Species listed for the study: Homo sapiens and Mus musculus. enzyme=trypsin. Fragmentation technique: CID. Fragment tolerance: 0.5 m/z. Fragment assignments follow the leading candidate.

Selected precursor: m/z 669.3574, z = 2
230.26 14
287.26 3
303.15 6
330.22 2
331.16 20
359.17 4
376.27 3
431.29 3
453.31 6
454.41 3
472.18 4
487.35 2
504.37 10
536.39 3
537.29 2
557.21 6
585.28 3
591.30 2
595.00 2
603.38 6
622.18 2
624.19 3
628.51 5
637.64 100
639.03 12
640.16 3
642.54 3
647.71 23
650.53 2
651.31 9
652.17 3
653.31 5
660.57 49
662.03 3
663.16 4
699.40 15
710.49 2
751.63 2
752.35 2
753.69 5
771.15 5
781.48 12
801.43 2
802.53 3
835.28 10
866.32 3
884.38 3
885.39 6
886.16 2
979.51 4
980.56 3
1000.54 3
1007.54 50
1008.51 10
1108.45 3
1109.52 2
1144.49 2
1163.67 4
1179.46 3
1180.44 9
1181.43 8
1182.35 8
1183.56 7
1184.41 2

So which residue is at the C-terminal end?
R, that is, arginine.

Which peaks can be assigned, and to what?
| m/z | ion |
|---|---|
| 710.49 | y(6) |
| 781.48 | y(7) |
| 1007.54 | y(9) |
| 504.37 | y(9)^2 |
| 331.16 | b(1) |
| 557.21 | b(3) |
| 628.51 | b(4) |
| 699.40 | b(5) |
| 1000.54 | b(8) |
| 1163.67 | b(9) |
| 835.28 | b(7)-H2O |
| 303.15 | a(1) |
| 660.57 | parent-H2O^2 |
| 1008.51 | y(9) M+1 |

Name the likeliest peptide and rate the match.
[TMT6plex]-TPEAAPGFYR
Reliability: 0.98

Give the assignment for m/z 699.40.
The peak at m/z 699.40 is assigned to b(5), which represents the first 5 residues (TPEAA), charge 1+.